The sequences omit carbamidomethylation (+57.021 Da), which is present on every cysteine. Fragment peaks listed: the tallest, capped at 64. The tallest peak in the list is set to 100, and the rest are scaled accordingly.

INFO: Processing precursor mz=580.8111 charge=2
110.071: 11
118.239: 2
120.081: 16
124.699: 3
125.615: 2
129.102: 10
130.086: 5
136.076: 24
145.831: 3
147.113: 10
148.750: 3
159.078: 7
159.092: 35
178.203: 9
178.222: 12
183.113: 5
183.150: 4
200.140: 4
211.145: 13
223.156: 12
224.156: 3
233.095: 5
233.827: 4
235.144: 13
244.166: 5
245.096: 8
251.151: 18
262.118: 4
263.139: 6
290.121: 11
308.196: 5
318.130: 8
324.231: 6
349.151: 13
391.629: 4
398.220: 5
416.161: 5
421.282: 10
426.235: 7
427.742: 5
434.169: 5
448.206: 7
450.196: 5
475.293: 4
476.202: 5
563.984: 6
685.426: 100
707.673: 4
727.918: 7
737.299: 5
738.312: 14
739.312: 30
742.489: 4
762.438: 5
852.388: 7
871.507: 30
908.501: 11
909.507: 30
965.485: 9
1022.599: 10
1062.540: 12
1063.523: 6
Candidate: TGMWPINTLK
Match probability: 98%
PTMs: none | Elemental formula: C53H85N13O14S | Precursor mass error: +1.4 ppm | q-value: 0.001 | Cleavage: one end was not made by the enzyme | Order not fixed by the main ion series: T1-G2, P5-I6, N7-L9
Interpreted peaks: 147.113: y1, 475.293: y4, 685.426: y6, 871.507: y7, 159.078: b2, 290.121: b3, 476.202: b4, 129.102: y1-H2O, 130.086: y1-NH3, 427.742: y7-NH3²⁺, 262.118: a3, 448.206: a4, 426.235: PINT internal, 159.092: immonium W

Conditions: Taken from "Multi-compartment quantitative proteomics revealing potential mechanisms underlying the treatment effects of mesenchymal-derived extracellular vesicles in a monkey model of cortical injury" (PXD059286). The analysed material came from Macaca mulatta. Recorded for this sample: material: depleted plasma; health: cortical injury of primary motor cortex; time: 14 days after injury (before second infusion). Digested with trypsin. Instrument used: Orbitrap Fusion Lumos. Fragmentation used: HCD.